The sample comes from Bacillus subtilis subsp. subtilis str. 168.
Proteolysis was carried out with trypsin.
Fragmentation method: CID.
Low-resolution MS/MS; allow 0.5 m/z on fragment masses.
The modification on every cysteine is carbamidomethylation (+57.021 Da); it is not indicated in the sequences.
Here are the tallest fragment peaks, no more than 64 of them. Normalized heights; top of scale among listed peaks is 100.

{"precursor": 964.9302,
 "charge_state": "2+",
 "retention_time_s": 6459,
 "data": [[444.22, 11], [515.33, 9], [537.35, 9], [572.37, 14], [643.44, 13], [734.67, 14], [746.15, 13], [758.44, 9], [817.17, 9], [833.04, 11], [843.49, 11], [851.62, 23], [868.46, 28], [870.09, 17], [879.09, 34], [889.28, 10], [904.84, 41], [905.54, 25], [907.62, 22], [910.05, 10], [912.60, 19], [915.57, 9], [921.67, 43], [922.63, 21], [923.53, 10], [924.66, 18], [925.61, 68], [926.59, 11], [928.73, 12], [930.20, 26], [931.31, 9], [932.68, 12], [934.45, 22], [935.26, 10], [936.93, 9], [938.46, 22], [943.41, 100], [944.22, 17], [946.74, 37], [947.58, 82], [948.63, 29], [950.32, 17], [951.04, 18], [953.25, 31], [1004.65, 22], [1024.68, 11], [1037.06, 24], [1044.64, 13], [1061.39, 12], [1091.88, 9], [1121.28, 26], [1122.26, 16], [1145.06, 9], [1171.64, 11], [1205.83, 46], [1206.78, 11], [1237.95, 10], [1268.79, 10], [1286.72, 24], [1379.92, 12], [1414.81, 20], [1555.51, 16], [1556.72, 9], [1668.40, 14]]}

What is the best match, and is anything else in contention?
[Carbamyl]-EAEAAGADFVGDTDYINK (confidence 0.90)

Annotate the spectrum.
537.35: y4
868.46: y7 +DTD
925.61: y8 +G
1024.68: y9 +V
1171.64: y10 +F
1286.72: y11 +D
1414.81: y13 +GA
843.49: y16^2+ +EAA
879.09: y17^2+ +A
444.22: b4
515.33: b5 +A
572.37: b6 +G
643.44: b7 +A
758.44: b8 +D
905.54: b9 +F
1004.65: b10 +V
926.59: y8 M+1

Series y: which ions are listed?
y4, y7, y8, y9, y10, y11, y13, y16 and y17.

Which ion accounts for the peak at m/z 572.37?
m/z 572.37: b6, the first 6 residues (EAEAAG), charge 1+.

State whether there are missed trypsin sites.
It has none.